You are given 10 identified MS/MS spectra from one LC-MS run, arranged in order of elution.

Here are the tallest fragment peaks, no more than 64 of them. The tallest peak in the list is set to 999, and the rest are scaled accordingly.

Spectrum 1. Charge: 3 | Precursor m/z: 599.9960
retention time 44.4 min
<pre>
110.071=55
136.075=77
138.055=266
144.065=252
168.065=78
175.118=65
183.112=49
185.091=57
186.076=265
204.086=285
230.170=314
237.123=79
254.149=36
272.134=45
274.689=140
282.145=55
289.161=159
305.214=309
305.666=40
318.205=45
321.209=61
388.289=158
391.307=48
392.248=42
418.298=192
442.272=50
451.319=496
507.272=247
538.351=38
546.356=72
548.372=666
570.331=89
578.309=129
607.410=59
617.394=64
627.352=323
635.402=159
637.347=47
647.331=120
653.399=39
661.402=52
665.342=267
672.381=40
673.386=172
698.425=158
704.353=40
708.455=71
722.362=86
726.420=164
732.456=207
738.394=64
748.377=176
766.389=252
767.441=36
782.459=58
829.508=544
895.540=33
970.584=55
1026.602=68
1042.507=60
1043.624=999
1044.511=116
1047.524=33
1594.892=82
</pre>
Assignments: y1 +K(tmtpro) (451.319); y2 +P (548.372); y2++ (274.689); y3 +S (635.402); y3++ (318.205); y4 +P (732.456); y5 +P (829.508); b1 +(tmtpro)-S (392.248); b2 +D (507.272); b3 +A (578.309); b4 +S (665.342); b5 +T (766.389); b8 +PPS (1047.524); y3-H2O (617.394); b4-H2O (647.331); b5-H2O (748.377); a4 (637.347); a5 (738.394); ox HexNAc fragment (138.055); ox HexNAc fragment (144.065); ox HexNAc-2H2O (168.065); ox HexNAc-H2O (186.076); ox HexNAc (204.086); Y0 (1594.892); PS internal (185.091); PPS internal (282.145); intact tag (305.214)
Candidates:
1. (tmtpro)-SDASTPPSPK(tmtpro) with O-linked sugar of composition HexNAc1 (+203.079 Da); the site is not settled | 0.90
Measured neutral mass: 1796.966 Da

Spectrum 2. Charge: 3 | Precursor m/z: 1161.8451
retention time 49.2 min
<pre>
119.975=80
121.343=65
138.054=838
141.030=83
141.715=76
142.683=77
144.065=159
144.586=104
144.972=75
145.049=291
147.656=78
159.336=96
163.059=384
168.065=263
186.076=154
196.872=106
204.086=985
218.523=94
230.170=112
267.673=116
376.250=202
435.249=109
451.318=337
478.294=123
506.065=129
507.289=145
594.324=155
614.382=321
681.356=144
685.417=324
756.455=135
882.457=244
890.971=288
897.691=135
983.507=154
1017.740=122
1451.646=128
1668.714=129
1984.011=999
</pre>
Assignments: y1 +K(tmtpro) (451.318); y2 +Y (614.382); y3 +A (685.417); y4 +A (756.455); b1 +(tmtpro)-A (376.250); b2 +M (507.289); b3 +S (594.324); b4 +S (681.356); ox HexNAc fragment (138.054); ox HexNAc fragment (144.065); ox HexNAc-2H2O (168.065); ox HexNAc-H2O (186.076); ox HexNAc (204.086); Y0++ (890.971); Y1 (1984.011)
Candidates:
1. (tmtpro)-AMSSN(HexNAc2Hex8)ETAAYK(tmtpro) | 0.90
Molecular formula: C128[13C]14H233N17[15N]4O75S
Measured neutral mass: 3482.513 Da

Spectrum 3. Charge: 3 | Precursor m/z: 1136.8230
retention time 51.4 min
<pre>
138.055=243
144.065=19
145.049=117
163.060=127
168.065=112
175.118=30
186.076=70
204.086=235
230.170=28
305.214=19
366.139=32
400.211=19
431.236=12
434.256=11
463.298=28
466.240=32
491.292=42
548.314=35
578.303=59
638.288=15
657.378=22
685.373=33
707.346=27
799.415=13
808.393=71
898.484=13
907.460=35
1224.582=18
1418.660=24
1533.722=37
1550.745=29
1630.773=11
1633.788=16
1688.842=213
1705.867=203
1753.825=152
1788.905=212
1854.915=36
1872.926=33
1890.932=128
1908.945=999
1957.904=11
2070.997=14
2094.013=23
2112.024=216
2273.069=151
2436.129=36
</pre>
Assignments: y1 +R (175.118); y3 +QQ (431.236); y4 +F (578.303); y5 +E (707.346); y6 +T (808.393); y7 +V (907.460); b1 +(tmtpro)-W (491.292); b2 +G (548.314); b3 +H (685.373); b4 +N (799.415); b4++ (400.211); b5 +V (898.484); a1 (463.298); a3 (657.378); ox HexNAc fragment (138.055); ox HexNAc fragment (144.065); ox HexNAc-2H2O (168.065); ox HexNAc-H2O (186.076); ox HexNAc (204.086); ox HexHexNAc (366.139); Y0 (1705.867); Y1 (1908.945); Y2 (2112.024); Y4 (2436.129); intact tag (305.214)
Candidates:
1. (tmtpro)-WGHN(HexNAc2Hex8)VTEFQQR | 0.90
Molecular formula: C134[13C]7H219N23[15N]2O71
Measured neutral mass: 3407.447 Da

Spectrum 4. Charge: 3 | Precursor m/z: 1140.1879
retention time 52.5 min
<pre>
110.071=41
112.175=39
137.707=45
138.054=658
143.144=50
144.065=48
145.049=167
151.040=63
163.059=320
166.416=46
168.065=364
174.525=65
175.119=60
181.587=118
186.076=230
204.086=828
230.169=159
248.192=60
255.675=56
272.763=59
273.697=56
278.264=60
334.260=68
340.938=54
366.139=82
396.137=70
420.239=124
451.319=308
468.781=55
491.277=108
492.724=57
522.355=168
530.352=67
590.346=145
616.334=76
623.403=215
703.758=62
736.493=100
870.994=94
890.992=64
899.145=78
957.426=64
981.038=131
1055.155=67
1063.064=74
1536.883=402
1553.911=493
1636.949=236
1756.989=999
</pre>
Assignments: y1 +K(tmtpro) (451.319); y2 +A (522.355); y3 +T (623.403); y4 +I (736.493); b1 +(tmtpro)-D (420.239); b2 +A (491.277); b3 +V (590.346); ox HexNAc fragment (138.054); ox HexNAc fragment (144.065); ox HexNAc-2H2O (168.065); ox HexNAc-H2O (186.076); ox HexNAc (204.086); ox HexHexNAc (366.139); Y0 (1553.911); Y1 (1756.989)
Candidates:
1. (tmtpro)-DAVNN(HexNAc2Hex9)ITAK(tmtpro) | 0.90
Molecular formula: C125[13C]14H234N16[15N]4O76
Measured neutral mass: 3417.542 Da

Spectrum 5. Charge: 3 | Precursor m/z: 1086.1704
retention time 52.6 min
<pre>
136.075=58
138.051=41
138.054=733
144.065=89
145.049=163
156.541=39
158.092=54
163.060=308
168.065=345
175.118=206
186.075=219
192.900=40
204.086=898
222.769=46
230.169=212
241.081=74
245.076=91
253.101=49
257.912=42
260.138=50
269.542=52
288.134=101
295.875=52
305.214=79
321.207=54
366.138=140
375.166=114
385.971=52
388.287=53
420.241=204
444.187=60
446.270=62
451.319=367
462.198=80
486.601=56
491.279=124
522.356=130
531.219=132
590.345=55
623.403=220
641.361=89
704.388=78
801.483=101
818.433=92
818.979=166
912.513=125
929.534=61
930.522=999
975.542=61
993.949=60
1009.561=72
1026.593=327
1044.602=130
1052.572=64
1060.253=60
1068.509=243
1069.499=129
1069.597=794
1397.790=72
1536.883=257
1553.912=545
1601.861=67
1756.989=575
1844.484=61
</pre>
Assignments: y1 +K(tmtpro) (451.319); y2 +A (522.356); y3 +T (623.403); b1 +(tmtpro)-D (420.241); b2 +A (491.279); b3 +V (590.345); b4 +N (704.388); b5 +N (818.433); ox HexNAc fragment (138.054); ox HexNAc fragment (144.065); ox HexNAc-2H2O (168.065); ox HexNAc-H2O (186.075); ox HexNAc (204.086); ox HexHexNAc (366.138); Y0 (1553.912); Y1 (1756.989); intact tag (305.214)
Candidates:
1. (tmtpro)-DAVNN(HexNAc2Hex8)ITAK(tmtpro) | 0.90
Molecular formula: C119[13C]14H224N16[15N]4O71
Measured neutral mass: 3255.489 Da

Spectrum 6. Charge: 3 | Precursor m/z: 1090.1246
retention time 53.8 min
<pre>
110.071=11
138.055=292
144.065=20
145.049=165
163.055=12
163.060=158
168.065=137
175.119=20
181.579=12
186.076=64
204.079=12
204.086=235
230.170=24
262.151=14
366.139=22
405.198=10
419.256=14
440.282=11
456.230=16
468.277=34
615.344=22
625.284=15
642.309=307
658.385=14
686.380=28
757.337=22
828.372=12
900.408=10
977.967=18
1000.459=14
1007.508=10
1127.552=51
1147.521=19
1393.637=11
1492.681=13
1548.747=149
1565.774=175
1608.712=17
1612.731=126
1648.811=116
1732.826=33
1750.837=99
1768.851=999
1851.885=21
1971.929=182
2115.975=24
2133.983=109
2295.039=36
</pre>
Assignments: y1 +R (175.119); y2 +S (262.151); y4 +GH (456.230); y5 +W (642.309); y6 +D (757.337); y7 +A (828.372); y9 +TA (1000.459); y10 +F (1147.521); b1 +(tmtpro)-N (419.256); y5-NH3 (625.284); ox HexNAc fragment (138.055); ox HexNAc fragment (144.065); ox HexNAc-2H2O (168.065); ox HexNAc-H2O (186.076); ox HexNAc (204.086); ox HexHexNAc (366.139); Y0 (1565.774); Y1 (1768.851); Y2 (1971.929); Y3 (2133.983); immonium H (110.071)
Candidates:
1. (tmtpro)-N(HexNAc2Hex8)FTAADWGHSR | 0.90
Molecular formula: C127[13C]7H207N21[15N]2O70
Measured neutral mass: 3267.352 Da

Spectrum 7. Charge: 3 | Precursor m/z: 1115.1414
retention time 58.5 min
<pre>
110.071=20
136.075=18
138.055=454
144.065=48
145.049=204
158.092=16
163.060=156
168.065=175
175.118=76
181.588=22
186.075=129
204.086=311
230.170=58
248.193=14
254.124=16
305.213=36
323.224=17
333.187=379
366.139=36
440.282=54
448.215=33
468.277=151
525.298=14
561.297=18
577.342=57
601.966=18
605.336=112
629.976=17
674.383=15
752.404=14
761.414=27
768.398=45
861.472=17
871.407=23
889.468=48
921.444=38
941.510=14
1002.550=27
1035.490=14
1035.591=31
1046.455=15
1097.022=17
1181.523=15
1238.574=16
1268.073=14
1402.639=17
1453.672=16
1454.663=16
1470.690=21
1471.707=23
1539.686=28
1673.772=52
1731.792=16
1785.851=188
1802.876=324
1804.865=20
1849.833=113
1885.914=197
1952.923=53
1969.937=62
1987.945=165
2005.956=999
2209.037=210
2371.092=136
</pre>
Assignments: y1 +R (175.118); y3 +GT (333.187); y4 +D (448.215); y5 +L (561.297); y6 +L (674.383); y7 +S (761.414); y8 +C(cam) (921.444); y9 +N (1035.490); b1 +(tmtpro)-Y (468.277); b2 +H (605.336); b3 +Y (768.398); b9 (1470.690); y1-NH3 (158.092); y10-NH3 (1181.523); b9-NH3 (1453.672); a1 (440.282); a2 (577.342); ox HexNAc fragment (138.055); ox HexNAc fragment (144.065); ox HexNAc-2H2O (168.065); ox HexNAc-H2O (186.075); ox HexNAc (204.086); ox HexHexNAc (366.139); Y0 (1802.876); Y1 (2005.956); Y2 (2209.037); Y3 (2371.092); immonium H (110.071); immonium Y (136.075); intact tag (305.213); b9-NH3 isotope (1454.663)
Candidates:
1. (tmtpro)-YHYN(HexNAc2Hex7)C(cam)SLLDGTR | 0.90
Molecular formula: C130[13C]7H216N22[15N]2O69S
Measured neutral mass: 3342.402 Da

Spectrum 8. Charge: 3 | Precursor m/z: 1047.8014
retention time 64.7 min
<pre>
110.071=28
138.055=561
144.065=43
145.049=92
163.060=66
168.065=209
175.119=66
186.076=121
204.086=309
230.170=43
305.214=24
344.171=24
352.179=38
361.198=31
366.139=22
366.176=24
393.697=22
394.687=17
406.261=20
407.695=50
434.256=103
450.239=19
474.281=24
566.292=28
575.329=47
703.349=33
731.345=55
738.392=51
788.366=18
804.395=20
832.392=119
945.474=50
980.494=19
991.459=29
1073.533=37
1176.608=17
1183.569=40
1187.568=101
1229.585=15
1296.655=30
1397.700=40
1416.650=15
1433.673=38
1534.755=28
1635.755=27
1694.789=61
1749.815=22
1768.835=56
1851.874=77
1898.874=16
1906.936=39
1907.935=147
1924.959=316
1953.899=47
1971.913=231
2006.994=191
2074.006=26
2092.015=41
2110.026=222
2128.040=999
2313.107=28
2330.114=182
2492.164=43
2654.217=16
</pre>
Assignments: y1 +R (175.119); y2 +W (361.198); y3 +L (474.281); y4 +T (575.329); y5 +Y (738.392); y7 +QN (980.494); b1 +(tmtpro)-E (434.256); b3 +C(cam)H (731.345); b3++ (366.176); b4 +T (832.392); b5 +I (945.474); b6 +Q (1073.533); b7 +N (1187.568); y2-NH3 (344.171); y9-H2O (1176.608); b4-H2O++ (407.695); b9-H2O (1433.673); a1 (406.261); a2 (566.292); a3 (703.349); a4 (804.395); ox HexNAc fragment (138.055); ox HexNAc fragment (144.065); ox HexNAc-2H2O (168.065); ox HexNAc-H2O (186.076); ox HexNAc (204.086); ox HexHexNAc (366.139); Y0 (1924.959); Y1 (2128.040); immonium H (110.071); intact tag (305.214)
Candidates:
1. (tmtpro)-EC(cam)HTIQN(HexNAc2Hex5)YTLWR | 0.90
Molecular formula: C125[13C]7H206N24[15N]2O59S
Measured neutral mass: 3140.382 Da

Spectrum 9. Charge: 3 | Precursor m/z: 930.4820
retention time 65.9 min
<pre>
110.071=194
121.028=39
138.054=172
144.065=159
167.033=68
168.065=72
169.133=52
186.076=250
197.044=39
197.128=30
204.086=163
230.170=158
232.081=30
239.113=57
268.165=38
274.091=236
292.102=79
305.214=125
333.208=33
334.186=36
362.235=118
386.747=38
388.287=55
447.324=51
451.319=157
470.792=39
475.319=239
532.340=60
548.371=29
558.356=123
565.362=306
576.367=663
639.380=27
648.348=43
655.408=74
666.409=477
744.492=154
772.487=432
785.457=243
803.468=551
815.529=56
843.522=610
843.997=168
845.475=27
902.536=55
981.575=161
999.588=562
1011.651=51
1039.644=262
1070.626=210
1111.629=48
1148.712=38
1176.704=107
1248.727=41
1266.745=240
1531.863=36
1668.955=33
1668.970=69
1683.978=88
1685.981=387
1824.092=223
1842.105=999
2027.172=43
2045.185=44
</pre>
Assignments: y1 +K(tmtpro) (451.319); y2 +N (565.362); y3 +T (666.409); y4 +H (803.468); y5 +V (902.536); y6 +P (999.588); y7 +A (1070.626); y9 +PV (1266.745); b1 +(tmtpro)-G (362.235); b2 +L (475.319); b3 +T (576.367); b5 +PV (772.487); b6 +A (843.522); b8 +PV (1039.644); b9 +H (1176.704); b10++ +T (639.380); y4-H2O (785.457); y6-H2O (981.575); y9-H2O (1248.727); b3-H2O (558.356); b4-H2O (655.408); a2 (447.324); a3 (548.371); a5 (744.492); a6 (815.529); a8 (1011.651); a9 (1148.712); ox HexNAc fragment (138.054); ox HexNAc fragment (144.065); ox HexNAc-2H2O (168.065); ox HexNAc-H2O (186.076); ox HexNAc (204.086); ox NeuAc-H2O (274.091); ox NeuAc (292.102); Y0 (1842.105); Y1 (2045.185); PV-CO internal (169.133); PV internal (197.128); HT internal (239.113); PVA internal (268.165); PVH internal (334.186); immonium H (110.071); intact tag (305.214)
Candidates:
1. (tmtpro)-GLTPVAPVHTNK(tmtpro) and O-linked sugar of composition HexNAc1Hex1NeuAc2 (+947.323 Da), position not fixed by the fragments | 0.90
Measured neutral mass: 2788.424 Da

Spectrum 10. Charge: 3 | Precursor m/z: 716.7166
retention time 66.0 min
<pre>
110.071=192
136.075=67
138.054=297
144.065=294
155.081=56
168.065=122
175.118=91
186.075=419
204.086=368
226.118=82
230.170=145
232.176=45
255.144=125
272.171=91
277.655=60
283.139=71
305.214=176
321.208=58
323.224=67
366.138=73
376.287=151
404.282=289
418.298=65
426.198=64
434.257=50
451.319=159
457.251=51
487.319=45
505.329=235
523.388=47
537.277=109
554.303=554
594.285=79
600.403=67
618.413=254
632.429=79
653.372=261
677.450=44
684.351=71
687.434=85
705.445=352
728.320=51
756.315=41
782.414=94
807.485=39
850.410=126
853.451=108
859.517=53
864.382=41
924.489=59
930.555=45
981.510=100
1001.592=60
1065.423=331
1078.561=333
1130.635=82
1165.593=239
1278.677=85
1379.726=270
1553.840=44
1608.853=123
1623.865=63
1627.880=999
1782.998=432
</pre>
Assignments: y1 +R (175.118); y2 +P (272.171); y4 +GQ (457.251); y5 +P (554.303); y5++ (277.655); y6 +V (653.372); y7 +E (782.414); y8 +A (853.451); y9 +A (924.489); y10 +G (981.510); y11 +P (1078.561); y12 +S (1165.593); y13 +I (1278.677); y14 +T (1379.726); b1 +(tmtpro)-V (404.282); b2 +T (505.329); b3 +I (618.413); b4 +S (705.445); b6 +PG (859.517); b7 +A (930.555); b8 +A (1001.592); b9 +E (1130.635); y2-NH3 (255.144); y5-NH3 (537.277); b2-H2O (487.319); b3-H2O (600.403); b4-H2O (687.434); a1 (376.287); a4 (677.450); ox HexNAc fragment (138.054); ox HexNAc fragment (144.065); ox HexNAc-2H2O (168.065); ox HexNAc-H2O (186.075); ox HexNAc (204.086); ox HexHexNAc (366.138); Y0 (1782.998); PG internal (155.081); QP internal (226.118); PGQ internal (283.139); PGAAE internal (426.198); intact tag (305.214)
Candidates:
1. (tmtpro)-VTISPGAAEVPGQPR with O-linked sugar of composition HexNAc1Hex1 (+365.132 Da); the site is not settled | 0.90
Measured neutral mass: 2147.128 Da

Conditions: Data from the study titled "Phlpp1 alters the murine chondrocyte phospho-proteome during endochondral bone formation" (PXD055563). The sample comes from Mus musculus. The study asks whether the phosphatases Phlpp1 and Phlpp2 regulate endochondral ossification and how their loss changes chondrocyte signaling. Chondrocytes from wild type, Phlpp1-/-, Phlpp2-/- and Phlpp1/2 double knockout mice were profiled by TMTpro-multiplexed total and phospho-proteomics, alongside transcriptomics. Sample conditions: material: chondrocytes; extract: total protein (unenriched); fraction: 12. Proteins were proteolysed with trypsin. Mass spectrometer: Orbitrap Fusion Lumos.